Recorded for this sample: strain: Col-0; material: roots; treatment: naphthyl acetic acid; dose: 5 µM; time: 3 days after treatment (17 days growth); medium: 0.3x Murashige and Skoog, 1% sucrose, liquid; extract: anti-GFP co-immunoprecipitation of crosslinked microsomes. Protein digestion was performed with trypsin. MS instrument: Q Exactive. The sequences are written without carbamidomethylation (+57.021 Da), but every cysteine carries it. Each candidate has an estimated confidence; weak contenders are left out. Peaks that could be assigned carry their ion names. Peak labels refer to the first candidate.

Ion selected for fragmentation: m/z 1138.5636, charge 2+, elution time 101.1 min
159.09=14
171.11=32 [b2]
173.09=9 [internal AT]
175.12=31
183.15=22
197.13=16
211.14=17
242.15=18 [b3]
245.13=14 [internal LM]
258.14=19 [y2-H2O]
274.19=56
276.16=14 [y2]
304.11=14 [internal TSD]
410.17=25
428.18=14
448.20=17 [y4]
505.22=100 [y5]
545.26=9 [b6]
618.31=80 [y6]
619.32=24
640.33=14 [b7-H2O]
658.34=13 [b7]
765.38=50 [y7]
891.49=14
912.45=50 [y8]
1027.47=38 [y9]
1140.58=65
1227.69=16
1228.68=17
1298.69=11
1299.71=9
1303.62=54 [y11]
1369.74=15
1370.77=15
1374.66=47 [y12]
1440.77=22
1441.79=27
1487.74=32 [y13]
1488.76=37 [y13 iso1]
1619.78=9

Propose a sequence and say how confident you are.
* VAATSDLMLAYLDFFLGGDEK [99%]

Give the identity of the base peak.
That peak, m/z 505.22, is y5: the last 5 residues (GGDEK), charge 1+.